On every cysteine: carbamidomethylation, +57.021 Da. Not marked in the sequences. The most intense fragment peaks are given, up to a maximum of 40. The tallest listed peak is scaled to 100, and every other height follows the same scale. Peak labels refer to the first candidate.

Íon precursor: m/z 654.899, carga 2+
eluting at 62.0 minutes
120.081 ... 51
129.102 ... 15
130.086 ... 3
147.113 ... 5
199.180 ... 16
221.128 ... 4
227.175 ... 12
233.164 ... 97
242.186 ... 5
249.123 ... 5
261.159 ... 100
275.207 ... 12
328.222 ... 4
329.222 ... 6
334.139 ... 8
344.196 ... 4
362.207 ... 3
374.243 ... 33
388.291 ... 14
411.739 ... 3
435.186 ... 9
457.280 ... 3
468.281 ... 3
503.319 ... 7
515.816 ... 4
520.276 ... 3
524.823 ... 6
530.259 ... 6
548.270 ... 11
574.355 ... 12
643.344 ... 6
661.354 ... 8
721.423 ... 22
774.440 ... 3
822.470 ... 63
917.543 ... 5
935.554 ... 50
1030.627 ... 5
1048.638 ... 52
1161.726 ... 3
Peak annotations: y1 +K 147.113, y2 +K 275.207, y3 +L 388.291, y4 +D 503.319, y5 +A 574.355, y6 +F 721.423, y7 +T 822.470, y7++ 411.739, y8 +L 935.554, y8++ 468.281, y9 +L 1048.638, y9++ 524.823, y10 +L 1161.726, b2 +FL 261.159, b3 +L 374.243, y1-H2O 129.102, y1-NH3 130.086, y8-H2O 917.543, y9-H2O 1030.627, y9-H2O++ 515.816, a2 233.164, internal-LL-CO 199.180, internal-TF-CO 221.128, internal-LL 227.175, internal-LK 242.186, internal-TF 249.123, internal-LLT 328.222, internal-FAD 334.139, internal-LTF-H2O 344.196, internal-LTF 362.207, internal-TFAD 435.186, immonium F 120.081
Peptide: FLLLTFADLKK (confidence 0.99)
Modifications: none
Calculated monoisotopic mass: 1307.7853 Da
Matched intensity: 93%
Source protein: Ubiquitin-like modifier-activating enzyme ATG7 (ATG7, O95352)
Position in protein: 131-141
Organism: Homo sapiens
Precursor neutral mass: 1307.783 Da
Stretches of unproven order: none

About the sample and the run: The biological material was derived from Homo sapiens. Proteolysis was carried out with trypsin. The spectra were recorded with HCD fragmentation.